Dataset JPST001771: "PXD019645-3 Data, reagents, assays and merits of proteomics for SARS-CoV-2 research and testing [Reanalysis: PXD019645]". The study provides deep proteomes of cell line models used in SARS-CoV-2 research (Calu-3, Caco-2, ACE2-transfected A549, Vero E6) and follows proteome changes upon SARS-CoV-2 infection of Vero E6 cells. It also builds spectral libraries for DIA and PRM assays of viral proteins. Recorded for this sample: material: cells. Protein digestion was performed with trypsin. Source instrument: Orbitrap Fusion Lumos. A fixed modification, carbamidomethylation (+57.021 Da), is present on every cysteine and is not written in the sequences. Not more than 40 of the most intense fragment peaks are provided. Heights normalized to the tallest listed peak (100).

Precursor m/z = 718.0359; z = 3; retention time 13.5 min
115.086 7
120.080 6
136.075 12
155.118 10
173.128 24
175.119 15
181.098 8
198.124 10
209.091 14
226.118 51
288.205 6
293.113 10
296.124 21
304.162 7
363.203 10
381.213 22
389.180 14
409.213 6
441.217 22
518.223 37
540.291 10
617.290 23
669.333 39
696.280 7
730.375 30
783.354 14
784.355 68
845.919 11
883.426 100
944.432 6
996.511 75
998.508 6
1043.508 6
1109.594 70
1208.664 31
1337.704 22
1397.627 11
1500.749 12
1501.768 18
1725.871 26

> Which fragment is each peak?
| m/z | ion |
|---|---|
| 175.119 | y1 |
| 304.162 | y2 |
| 441.217 | y3 |
| 540.291 | y4 |
| 669.333 | y5 |
| 784.355 | y6 |
| 883.426 | y7 |
| 996.511 | y8 |
| 1109.594 | y9 |
| 1208.664 | y10 |
| 1337.704 | y11 |
| 1500.749 | y12 |
| 1725.871 | y14 |
| 944.432 | b8 |
| 1043.508 | b9 |
| 209.091 | b2-H2O |
| 296.124 | b3-H2O |
| 409.213 | b4-H2O |
| 198.124 | PQ-CO internal |
| 226.118 | PQ internal |
| 293.113 | YE internal |
| 389.180 | PQY internal |
| 518.223 | PQYE internal |
| 617.290 | PQYEV internal |
| 730.375 | PQYEVL internal |
| 136.075 | Y immonium |

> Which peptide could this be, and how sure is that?
EPSLPQYEVLIVDEVHER 99%

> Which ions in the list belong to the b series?
b8 and b9.

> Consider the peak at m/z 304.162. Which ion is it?
m/z 304.162 is assigned as y2, that is, the last 2 residues (ER), charge 1+.